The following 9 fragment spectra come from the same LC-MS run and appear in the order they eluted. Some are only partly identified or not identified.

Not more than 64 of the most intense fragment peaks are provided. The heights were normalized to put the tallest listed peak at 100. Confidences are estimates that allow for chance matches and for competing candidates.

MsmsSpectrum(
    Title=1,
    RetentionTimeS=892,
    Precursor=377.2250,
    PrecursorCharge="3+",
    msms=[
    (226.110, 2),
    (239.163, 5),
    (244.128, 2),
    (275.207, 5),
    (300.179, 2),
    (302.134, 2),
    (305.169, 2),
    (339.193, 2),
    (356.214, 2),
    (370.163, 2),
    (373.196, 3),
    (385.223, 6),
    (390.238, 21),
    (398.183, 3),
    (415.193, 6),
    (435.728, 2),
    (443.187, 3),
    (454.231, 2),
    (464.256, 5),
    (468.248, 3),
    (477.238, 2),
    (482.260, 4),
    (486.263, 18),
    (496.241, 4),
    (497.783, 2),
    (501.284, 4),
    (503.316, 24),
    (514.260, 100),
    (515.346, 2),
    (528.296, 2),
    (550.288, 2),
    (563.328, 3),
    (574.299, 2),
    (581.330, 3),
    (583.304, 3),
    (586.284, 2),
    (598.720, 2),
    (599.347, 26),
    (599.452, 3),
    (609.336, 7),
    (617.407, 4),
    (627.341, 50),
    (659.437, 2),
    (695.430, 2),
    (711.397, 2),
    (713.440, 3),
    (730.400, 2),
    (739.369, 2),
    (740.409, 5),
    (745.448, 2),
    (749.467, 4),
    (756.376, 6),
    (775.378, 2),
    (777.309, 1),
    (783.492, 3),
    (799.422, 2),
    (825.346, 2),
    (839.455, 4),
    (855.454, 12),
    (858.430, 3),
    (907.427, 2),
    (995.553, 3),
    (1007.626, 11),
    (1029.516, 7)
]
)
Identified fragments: 244.128 (DK internal), 275.207 (y2), 305.169 (b5-H2O²⁺), 356.214 (ELI internal), 385.223 (b3), 390.238 (y3), 415.193 (REE internal), 486.263 (a4), 503.316 (y4), 514.260 (b4), 599.347 (a5), 609.336 (b5-H2O), 627.341 (b5), 745.448 (y6), 855.454 (b7)
Peptide: VREELIDKK, probability 0.95
Formula: C49H88N14O16
Calculated monoisotopic mass: 1128.6503 Da
Precursor error: +2.6 ppm
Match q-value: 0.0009
Precursor neutral mass: 1128.653 Da
Order taken from the database: V1-E3

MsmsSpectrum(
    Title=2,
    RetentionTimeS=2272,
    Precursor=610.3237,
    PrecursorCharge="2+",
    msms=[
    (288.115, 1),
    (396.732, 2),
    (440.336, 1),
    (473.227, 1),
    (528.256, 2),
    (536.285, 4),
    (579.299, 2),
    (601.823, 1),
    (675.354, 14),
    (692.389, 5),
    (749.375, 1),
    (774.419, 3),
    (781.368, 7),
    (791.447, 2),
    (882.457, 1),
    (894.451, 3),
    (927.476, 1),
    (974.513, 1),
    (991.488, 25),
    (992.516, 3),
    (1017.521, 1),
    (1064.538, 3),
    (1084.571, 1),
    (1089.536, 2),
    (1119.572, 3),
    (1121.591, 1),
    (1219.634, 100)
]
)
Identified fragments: 528.256 (b5), 601.823 (p-NH3²⁺), 675.354 (y5-NH3), 692.389 (y5), 774.419 (y6-NH3), 791.447 (y6), 882.457 (b8), 974.513 (y8-NH3), 1089.536 (y9-NH3)
Peptide: LDAEVPTRYR, probability 0.90
Formula: C53H86N16O17
Calculated monoisotopic mass: 1218.6357 Da
Precursor error: -2.3 ppm
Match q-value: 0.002
Precursor neutral mass: 1218.633 Da
Order taken from the database: L1-E4, P6-R8, Y9-R10

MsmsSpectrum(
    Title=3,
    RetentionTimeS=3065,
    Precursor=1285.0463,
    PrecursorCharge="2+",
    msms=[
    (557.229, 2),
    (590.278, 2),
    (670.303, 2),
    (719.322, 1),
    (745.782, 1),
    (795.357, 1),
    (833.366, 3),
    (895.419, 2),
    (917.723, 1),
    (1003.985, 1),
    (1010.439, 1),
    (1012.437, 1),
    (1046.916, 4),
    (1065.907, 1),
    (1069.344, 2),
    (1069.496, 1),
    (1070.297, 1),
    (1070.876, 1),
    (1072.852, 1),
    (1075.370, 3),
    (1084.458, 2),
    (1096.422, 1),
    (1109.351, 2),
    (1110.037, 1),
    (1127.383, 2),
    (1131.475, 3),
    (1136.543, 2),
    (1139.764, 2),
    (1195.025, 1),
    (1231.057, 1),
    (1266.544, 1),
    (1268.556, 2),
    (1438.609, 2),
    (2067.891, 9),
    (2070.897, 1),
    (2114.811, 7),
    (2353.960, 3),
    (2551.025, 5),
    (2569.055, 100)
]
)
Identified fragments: 557.229 (b5), 670.303 (b6), 833.366 (b7), 895.419 (y9), 1010.439 (y10), 1131.475 (b10), 1438.609 (y14), 2353.960 (y22)
Peptide: TNPEDIYPSNPTDDDVSSGSSSER, probability 0.90
Formula: C103H157N29O48
Calculated monoisotopic mass: 2568.0736 Da
Precursor error: +1.7 ppm
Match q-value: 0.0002
Precursor neutral mass: 2568.078 Da
Order taken from the database: T1-N2, P3-D5, P8-N10, P11-D14, V16-R24

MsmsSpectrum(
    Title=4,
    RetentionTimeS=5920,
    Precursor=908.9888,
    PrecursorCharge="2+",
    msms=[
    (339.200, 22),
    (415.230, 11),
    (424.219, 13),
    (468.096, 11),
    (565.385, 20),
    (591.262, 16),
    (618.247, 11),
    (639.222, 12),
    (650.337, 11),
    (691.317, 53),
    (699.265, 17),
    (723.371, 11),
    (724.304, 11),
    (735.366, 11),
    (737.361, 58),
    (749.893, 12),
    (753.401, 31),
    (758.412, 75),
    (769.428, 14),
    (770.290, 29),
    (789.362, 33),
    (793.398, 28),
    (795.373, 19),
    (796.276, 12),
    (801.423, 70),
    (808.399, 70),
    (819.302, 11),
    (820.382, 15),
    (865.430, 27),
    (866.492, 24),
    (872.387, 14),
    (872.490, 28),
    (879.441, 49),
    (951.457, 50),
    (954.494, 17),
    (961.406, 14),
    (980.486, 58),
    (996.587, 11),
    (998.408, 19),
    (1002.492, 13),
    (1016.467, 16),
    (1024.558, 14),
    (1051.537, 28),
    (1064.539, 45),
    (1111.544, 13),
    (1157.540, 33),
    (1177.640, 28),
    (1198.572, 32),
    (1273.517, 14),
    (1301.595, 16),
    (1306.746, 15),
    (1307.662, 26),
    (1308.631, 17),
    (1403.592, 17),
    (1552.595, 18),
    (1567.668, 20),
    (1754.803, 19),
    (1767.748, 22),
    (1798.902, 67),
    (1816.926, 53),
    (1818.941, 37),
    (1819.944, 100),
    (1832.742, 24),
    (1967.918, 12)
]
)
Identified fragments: 749.893 (y13-NH3²⁺), 753.401 (b7), 758.412 (y13²⁺), 866.492 (b8), 951.457 (y8), 1024.558 (b10), 1064.539 (y9)
Peptide: SDVPIQLLSATNQFQR, probability 0.90
Formula: C79H129N23O26
Calculated monoisotopic mass: 1815.9479 Da
Precursor error: +8.3 ppm
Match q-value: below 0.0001
Precursor neutral mass: 1815.963 Da
Order taken from the database: S1-V3, P4-L7, S9-A10, T11-R16

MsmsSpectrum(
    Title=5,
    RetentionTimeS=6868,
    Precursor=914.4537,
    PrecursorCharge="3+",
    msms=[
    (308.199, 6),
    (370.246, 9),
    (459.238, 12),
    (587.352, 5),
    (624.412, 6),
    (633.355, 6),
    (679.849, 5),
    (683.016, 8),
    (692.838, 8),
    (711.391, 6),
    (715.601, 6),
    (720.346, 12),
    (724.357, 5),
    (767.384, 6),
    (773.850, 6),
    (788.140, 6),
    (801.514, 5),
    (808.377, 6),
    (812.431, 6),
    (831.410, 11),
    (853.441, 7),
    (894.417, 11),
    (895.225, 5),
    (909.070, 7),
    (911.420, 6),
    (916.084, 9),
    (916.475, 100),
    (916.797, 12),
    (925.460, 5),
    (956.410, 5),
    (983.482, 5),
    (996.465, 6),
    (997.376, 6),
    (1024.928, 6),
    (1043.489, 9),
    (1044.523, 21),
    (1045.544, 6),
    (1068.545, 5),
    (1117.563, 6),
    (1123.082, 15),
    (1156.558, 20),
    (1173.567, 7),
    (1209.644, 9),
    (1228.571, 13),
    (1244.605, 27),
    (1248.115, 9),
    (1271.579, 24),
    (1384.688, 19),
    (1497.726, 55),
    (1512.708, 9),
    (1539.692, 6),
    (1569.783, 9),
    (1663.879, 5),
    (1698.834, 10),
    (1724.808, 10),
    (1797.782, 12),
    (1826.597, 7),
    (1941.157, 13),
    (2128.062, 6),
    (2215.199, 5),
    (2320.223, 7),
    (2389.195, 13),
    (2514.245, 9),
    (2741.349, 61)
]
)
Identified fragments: 692.838 (b12²⁺), 720.346 (y6), 916.475 (y8), 1043.489 (b9), 1044.523 (y9), 1156.558 (b10), 1173.567 (y10), 1244.605 (y11), 1271.579 (b11), 1384.688 (b12), 1497.726 (b13), 2741.349 (p)
Peptide: [Gln->pyro-Glu]-QKEVNENFAIDLIAEQPVSEVETR, probability 0.90
Formula: C119H189N31O43
Calculated monoisotopic mass: 2740.3556 Da
Precursor error: -5.9 ppm
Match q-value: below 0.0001
Precursor neutral mass: 2740.339 Da
Order taken from the database: Q1-A9, P17-V18, S19-R24

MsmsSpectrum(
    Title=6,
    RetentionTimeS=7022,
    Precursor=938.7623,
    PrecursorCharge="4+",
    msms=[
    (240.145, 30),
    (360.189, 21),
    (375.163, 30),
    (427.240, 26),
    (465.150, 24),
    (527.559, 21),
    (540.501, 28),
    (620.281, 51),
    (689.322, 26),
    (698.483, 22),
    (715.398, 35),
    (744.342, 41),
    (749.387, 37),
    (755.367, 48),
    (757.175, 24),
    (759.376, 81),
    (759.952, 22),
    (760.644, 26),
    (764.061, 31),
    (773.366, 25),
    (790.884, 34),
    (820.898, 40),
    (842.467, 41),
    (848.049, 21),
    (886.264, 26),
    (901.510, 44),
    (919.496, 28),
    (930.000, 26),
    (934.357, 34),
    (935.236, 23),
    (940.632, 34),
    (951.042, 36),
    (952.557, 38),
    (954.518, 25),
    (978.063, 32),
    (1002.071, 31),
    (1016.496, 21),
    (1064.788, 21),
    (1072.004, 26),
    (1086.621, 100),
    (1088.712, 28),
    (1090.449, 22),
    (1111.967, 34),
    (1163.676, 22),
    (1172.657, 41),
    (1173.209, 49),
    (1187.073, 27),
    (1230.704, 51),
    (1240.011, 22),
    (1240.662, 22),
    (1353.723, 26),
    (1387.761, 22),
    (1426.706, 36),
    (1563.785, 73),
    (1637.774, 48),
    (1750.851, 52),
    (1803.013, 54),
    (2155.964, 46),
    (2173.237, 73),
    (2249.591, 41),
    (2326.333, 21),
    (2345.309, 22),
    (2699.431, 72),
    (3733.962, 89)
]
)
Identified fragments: 755.367 (b13²⁺), 790.884 (b14²⁺), 901.510 (y16²⁺), 951.042 (y17²⁺), 1086.621 (y20²⁺), 1163.676 (y22-H2O²⁺), 1172.657 (y22²⁺), 1637.774 (b15), 1750.851 (b16), 2326.333 (y22-H2O)
Peptide: SM[Oxidation]GNLLEKENYLTAGLTVGQVRPLVPLQPVTQNR, probability 0.60
Precursor neutral mass: 3751.020 Da

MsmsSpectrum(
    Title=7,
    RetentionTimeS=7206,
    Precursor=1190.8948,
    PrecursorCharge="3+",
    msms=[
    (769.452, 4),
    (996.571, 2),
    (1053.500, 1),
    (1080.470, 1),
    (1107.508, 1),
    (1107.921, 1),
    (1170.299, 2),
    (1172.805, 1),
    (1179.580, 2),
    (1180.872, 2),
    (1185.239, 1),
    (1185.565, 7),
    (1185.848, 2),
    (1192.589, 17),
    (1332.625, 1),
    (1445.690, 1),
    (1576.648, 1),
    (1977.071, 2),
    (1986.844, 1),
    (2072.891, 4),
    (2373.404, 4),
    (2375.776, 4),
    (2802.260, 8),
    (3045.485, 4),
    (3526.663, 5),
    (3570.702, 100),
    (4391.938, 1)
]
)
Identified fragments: 769.452 (y7), 996.571 (y9), 1185.239 (p-NH3³⁺), 1576.648 (b15-H2O), 1977.071 (y18), 2072.891 (b19), 2802.260 (b26), 3570.702 (p)
Peptide: ASTVM[Oxidation]YHPEGESSTTPFFSTNSSLNLPVLEVGR, probability 0.60
Precursor neutral mass: 3569.663 Da

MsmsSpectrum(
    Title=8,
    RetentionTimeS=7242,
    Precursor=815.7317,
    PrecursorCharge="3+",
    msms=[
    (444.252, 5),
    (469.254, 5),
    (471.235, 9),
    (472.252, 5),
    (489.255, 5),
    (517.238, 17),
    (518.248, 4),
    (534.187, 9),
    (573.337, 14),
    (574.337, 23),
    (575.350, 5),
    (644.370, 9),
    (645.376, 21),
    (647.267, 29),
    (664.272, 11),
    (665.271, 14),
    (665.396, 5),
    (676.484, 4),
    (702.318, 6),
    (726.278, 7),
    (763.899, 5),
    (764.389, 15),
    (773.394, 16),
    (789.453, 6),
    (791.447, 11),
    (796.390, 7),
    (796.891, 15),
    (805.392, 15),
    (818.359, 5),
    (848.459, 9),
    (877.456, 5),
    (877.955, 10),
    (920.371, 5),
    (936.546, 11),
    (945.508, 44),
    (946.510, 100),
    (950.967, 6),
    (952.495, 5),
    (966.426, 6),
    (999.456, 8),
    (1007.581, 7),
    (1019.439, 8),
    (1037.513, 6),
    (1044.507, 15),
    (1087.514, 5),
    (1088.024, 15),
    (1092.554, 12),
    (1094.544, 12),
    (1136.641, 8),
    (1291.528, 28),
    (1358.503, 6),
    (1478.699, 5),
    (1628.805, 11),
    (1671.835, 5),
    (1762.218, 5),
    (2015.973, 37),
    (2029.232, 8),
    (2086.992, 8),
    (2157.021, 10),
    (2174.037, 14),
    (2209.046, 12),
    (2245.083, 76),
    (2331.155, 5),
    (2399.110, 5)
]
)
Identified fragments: 575.350 (y5), 877.456 (y15²⁺), 877.955 (y15²⁺ M+1), 936.546 (y8), 950.967 (y16²⁺), 1007.581 (y9), 1087.514 (y19²⁺), 1136.641 (y10), 2015.973 (y17), 2086.992 (y18), 2157.021 (y19-NH3), 2174.037 (y19), 2245.083 (y20)
Peptide: SIASADM[Oxidation]DFNQLEAFLTAQTKK, probability 0.90
Formula: C106H169N27O37S
Calculated monoisotopic mass: 2444.1893 Da
Precursor error: -6.6 ppm
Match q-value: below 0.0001
Precursor neutral mass: 2444.173 Da
Order taken from the database: S1-I2, D8-L12, F15-T17, A18-K22

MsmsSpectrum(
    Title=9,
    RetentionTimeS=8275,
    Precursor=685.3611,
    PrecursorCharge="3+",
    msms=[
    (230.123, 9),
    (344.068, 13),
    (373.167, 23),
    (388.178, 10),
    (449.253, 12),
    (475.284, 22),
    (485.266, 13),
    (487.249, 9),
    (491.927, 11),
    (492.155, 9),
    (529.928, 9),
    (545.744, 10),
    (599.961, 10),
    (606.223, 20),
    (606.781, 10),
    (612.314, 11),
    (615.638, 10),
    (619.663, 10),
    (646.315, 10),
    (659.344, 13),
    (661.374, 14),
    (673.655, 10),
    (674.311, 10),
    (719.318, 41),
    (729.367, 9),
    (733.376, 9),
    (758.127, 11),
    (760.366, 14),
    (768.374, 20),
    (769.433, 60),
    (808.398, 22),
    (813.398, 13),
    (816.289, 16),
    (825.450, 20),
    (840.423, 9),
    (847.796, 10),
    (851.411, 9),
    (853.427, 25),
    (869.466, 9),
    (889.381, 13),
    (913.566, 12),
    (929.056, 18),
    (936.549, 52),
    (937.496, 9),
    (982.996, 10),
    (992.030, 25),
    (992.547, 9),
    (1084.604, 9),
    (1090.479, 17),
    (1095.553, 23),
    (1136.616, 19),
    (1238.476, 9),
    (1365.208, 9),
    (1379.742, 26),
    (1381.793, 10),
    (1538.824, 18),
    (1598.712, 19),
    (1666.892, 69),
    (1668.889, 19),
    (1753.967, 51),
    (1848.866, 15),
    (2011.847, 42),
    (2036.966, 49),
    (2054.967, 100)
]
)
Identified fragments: 388.178 (b5), 768.374 (b9-H2O), 769.433 (y14²⁺), 825.450 (y15-NH3²⁺), 936.549 (y8), 992.030 (y19²⁺), 1381.793 (y12), 1666.892 (y15), 1753.967 (y16)
Peptide: AGATSEGVLANFFNSLLSKK, probability 0.90
Formula: C92H148N24O29
Calculated monoisotopic mass: 2053.0844 Da
Precursor error: -11.2 ppm
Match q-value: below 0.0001
Precursor neutral mass: 2053.061 Da
Order taken from the database: G2-T4, G7-V8, L9-F12, F13-K20

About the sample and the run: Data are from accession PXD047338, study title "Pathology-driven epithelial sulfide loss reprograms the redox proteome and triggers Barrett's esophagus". The sample analysed here came from Homo sapiens. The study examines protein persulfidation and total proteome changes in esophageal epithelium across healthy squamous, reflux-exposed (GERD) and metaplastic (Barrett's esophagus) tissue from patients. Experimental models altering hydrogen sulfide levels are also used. Sample conditions: material: esophageal biopsy. The proteins were cleaved with trypsin. MS/MS acquired on timsTOF Pro 2.